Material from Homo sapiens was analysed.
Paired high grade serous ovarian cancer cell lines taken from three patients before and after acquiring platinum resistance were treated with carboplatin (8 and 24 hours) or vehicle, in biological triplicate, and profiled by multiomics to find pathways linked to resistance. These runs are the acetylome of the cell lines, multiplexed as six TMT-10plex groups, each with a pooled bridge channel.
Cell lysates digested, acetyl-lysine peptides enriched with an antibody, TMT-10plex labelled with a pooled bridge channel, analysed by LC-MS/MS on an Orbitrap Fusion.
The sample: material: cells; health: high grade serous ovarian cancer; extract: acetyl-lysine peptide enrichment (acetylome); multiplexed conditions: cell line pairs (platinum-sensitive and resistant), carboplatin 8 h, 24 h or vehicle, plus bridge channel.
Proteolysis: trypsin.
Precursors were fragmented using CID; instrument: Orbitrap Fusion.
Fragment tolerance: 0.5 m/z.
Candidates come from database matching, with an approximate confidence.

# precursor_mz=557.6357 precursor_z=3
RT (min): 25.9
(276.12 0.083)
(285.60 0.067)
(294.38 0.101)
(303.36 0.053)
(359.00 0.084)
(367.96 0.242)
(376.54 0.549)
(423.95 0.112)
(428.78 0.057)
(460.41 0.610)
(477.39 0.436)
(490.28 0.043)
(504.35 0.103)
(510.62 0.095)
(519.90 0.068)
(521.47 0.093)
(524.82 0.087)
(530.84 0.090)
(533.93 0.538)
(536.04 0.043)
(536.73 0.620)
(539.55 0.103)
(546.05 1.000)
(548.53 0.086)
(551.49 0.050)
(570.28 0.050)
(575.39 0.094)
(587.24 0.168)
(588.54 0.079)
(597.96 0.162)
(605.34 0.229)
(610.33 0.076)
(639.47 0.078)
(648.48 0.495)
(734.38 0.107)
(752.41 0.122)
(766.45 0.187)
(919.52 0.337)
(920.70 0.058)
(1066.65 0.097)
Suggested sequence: [TMT6plex]-QSSC[Carbamidomethyl]GK[Acetyl]FQTK[TMT6plex] (confidence 0.99)
Modified residues: a TMT 6/10/11-plex tag on the N-terminus, carbamidomethylation on C4, acetylation on K6 and a TMT 6/10/11-plex tag on K10
Molecular formula: C66[13C]8H121N17[15N]2O22S
Calculated monoisotopic mass: 1669.8863 Da
Error: -0.6 ppm
Explained intensity: 55%
Bond coverage: 6 of 9
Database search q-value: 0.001
Protein match: ATP-dependent RNA helicase DDX24 (DDX24, Q9GZR7)
Neutral mass: 1669.885 Da
Order not shown by the fragments: Q1-S3, G5-K6
Peaks accounted for: [(303.36, "y3++"), (376.54, "y1"), (460.41, "b6++"), (477.39, "y2"), (490.28, "y6++"), (504.35, "a3"), (524.82, "b7-H2O++"), (533.93, "b7++"), (570.28, "y7++"), (588.54, "y3-NH3"), (597.96, "b8++"), (605.34, "y3"), (639.47, "b9-H2O++"), (648.48, "b9++"), (734.38, "y4-H2O"), (752.41, "y4"), (919.52, "b6"), (920.70, "b6 M+1"), (1066.65, "b7")]